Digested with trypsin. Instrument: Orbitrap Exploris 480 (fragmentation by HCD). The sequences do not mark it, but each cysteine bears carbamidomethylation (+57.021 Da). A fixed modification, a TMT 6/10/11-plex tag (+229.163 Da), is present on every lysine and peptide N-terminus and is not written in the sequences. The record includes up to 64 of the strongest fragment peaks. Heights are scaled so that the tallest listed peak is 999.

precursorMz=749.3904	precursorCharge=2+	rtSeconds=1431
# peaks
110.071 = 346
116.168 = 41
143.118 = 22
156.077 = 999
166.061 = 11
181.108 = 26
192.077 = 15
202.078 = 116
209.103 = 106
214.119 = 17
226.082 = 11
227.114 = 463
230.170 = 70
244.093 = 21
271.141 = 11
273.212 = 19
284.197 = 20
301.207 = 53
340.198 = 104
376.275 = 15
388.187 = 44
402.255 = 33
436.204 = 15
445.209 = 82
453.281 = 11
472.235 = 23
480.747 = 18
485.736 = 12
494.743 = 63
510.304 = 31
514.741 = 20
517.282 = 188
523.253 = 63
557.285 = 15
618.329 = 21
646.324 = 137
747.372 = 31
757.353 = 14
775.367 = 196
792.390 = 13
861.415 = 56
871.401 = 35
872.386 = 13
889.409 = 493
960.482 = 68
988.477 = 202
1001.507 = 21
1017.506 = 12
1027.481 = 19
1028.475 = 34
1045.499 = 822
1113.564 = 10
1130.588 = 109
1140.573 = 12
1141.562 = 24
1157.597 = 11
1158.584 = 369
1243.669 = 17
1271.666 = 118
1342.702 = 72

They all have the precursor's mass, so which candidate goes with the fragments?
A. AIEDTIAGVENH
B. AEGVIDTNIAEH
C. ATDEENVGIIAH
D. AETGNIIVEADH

Candidate C, ATDEENVGIIAH. b and y ions that find a matching peak: 3 for A, 3 for B, 16 for C and 3 for D.

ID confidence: 99%
Peaks accounted for:
110.07: immonium H
156.08: y1
209.10: y2-H2O
214.12: internal NV
226.08: internal EN-H2O
227.11: y2
230.17: whole tag
244.09: internal EN
271.14: internal NVG
273.21: a1
284.20: internal GII
301.21: b1
340.20: y3
402.26: b2
453.28: y4
510.30: y5
517.28: b3
618.33: a4
646.32: b4
747.37: a5
757.35: b5-H2O
775.37: b5
861.42: a6
871.40: b6-H2O
872.39: b6-NH3
889.41: b6
960.48: a7
988.48: b7
1017.51: a8
1027.48: b8-H2O
1028.48: b8-NH3
1045.50: b8
1130.59: a9
1140.57: b9-H2O
1141.56: b9-NH3
1158.58: b9
1243.67: a10
1271.67: b10
1342.70: b11